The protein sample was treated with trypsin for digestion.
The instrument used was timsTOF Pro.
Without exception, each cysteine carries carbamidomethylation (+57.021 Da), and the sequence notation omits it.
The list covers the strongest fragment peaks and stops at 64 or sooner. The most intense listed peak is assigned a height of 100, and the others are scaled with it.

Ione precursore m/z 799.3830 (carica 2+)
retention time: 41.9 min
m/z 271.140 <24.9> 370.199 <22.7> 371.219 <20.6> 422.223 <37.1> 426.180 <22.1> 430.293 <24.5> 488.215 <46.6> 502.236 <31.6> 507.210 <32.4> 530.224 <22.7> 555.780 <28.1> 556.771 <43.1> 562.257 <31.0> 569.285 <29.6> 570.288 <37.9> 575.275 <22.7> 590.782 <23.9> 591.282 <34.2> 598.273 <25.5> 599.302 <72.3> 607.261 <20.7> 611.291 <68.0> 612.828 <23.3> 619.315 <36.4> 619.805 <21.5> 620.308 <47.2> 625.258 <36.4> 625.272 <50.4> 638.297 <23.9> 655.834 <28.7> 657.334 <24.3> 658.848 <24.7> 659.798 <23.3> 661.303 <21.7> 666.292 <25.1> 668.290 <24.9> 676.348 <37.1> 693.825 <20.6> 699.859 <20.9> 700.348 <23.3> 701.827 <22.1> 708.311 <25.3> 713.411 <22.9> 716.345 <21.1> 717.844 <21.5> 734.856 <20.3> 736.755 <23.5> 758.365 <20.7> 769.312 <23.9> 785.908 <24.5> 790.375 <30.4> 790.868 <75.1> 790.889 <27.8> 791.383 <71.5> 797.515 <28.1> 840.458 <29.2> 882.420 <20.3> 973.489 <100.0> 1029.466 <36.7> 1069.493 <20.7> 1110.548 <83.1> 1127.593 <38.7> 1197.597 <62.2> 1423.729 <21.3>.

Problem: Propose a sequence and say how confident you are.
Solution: MDLQHGSLFFSTSK - high

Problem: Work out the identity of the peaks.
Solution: 422.223: y4 | 488.215: b4 | 555.780: y10^2 | 569.285: y5 | 607.261: b5-H2O | 611.291: y11-NH3^2 | 619.805: y11^2 | 625.272: b5 | 676.348: y12^2 | 716.345: y6 | 769.312: b7 | 790.375: parent-H2O^2 | 790.868: parent-NH3^2 | 882.420: b8 | 973.489: y9 | 1029.466: b9 | 1110.548: y10

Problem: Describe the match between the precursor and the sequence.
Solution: The mass error is -5.7 ppm, as the calculated m/z is 799.3876.

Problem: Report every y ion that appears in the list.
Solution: y4, y5, y6, y9, y10, y11 and y12.

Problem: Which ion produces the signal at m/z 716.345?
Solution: m/z 716.345 represents y6, namely the last 6 residues (FFSTSK), charge 1+.

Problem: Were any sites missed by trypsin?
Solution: Zero missed sites.